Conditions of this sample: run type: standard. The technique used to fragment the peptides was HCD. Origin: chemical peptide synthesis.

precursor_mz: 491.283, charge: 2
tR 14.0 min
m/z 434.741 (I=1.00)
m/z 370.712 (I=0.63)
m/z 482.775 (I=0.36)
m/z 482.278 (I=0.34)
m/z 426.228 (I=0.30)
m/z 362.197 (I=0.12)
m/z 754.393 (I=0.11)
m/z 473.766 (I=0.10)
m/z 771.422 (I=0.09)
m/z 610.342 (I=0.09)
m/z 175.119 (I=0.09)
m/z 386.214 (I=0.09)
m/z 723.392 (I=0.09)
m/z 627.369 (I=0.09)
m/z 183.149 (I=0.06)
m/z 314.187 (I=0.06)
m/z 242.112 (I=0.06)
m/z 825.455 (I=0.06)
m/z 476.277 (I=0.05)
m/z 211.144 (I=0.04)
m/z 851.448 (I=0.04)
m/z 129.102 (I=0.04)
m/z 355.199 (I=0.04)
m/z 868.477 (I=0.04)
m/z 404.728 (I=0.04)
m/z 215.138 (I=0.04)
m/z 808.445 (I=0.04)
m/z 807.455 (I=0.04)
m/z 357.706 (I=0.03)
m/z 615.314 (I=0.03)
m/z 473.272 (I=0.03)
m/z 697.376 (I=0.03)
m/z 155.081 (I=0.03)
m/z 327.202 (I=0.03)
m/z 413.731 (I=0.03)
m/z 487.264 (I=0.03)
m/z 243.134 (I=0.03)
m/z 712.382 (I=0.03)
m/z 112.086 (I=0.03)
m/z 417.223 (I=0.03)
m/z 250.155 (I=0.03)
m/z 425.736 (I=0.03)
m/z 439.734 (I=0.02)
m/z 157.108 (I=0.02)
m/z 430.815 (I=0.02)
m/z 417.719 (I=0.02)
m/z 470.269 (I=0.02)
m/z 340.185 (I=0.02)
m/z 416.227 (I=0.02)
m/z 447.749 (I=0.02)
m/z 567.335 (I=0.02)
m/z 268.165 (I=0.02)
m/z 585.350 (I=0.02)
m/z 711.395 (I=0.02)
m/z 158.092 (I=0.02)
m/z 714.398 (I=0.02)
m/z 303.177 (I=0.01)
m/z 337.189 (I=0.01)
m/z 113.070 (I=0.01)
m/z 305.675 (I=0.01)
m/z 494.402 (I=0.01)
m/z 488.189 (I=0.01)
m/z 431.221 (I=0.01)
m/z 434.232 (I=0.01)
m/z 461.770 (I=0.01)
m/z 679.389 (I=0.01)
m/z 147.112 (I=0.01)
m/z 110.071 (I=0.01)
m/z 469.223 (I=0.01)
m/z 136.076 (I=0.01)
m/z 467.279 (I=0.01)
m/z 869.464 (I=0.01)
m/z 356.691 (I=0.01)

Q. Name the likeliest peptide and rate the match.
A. LPGSPARAGR
Match confidence: very high, 99%
Other candidates: nothing close

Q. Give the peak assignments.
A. Imm-R-NH3 (112.086); internal PG (155.081); y1-H2O (157.108); y1-NH3 (158.092); y1 (175.119); a2 (183.149); b2 (211.144); internal PGS (242.112); b3-H2O (250.155); b3 (268.165); y3 (303.177); y6-NH3²⁺ (305.675); y6²⁺ (314.187); a4 (327.202); b4-H2O (337.189); b4 (355.199); y7²⁺ (357.706); y8²⁺ (386.214); y9-H2O²⁺ (425.736); y9-NH3²⁺ (426.228); y9²⁺ (434.741); parent-H2O²⁺ (482.278); parent-NH3²⁺ (482.775); y6-NH3 (610.342); y6 (627.369); b7 (679.389); y7-NH3 (697.376); y7 (714.398); y8-NH3 (754.393); y8 (771.422); y9-NH3 (851.448); y9 (868.477)

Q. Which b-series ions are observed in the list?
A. b2, b3, b4 and b7.